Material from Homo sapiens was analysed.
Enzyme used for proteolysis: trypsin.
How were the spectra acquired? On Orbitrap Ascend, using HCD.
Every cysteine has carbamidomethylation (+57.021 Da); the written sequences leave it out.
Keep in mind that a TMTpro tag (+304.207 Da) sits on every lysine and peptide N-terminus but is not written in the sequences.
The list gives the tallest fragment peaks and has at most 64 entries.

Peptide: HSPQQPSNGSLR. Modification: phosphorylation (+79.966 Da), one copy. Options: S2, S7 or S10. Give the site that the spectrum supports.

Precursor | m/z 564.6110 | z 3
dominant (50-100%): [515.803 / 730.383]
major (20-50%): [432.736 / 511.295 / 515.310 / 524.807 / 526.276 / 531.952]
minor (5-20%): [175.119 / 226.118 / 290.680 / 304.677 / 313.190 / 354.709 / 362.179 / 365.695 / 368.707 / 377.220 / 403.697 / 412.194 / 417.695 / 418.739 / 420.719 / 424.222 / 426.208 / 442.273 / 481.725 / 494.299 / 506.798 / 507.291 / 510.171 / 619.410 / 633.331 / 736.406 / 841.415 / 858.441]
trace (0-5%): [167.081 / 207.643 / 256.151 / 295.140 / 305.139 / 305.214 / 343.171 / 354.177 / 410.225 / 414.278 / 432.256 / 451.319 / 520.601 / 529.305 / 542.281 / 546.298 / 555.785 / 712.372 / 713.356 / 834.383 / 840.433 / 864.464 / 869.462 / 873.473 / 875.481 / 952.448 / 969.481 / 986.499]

The site is S2, and the peptide is written HS[Phospho]PQQPSNGSLR. The ions b4^2 at 417.695, y7 at 730.383 and y8 at 858.441 fit S2 and not S7. The assignment to S2 agrees with b4^2 at 417.695, y7 at 730.383 and y8 at 858.441, while the assignment to S10 does not.

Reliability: 99%
Assignments: 175.119 [y1], 226.118 [PQ internal], 256.151 [b2-H3PO4^2], 304.677 [b3-H3PO4^2], 305.139 [b2^2], 305.214 [whole tag], 354.177 [PQQ internal], 365.695 [y7^2], 368.707 [b4-H3PO4^2], 414.278 [a1], 417.695 [b4^2], 420.719 [y8-H2O^2], 432.256 [y4], 432.736 [b5-H3PO4^2], 442.273 [b1], 481.725 [b5^2], 511.295 [b2-H3PO4], 531.952 [parent-H3PO4^3], 542.281 [y10^2], 546.298 [y5], 633.331 [y6], 712.372 [y7-H2O], 713.356 [y7-NH3], 730.383 [y7], 736.406 [b4-H3PO4], 834.383 [b4], 840.433 [y8-H2O], 841.415 [y8-NH3], 858.441 [y8], 864.464 [b5-H3PO4], 969.481 [y9-NH3], 986.499 [y9]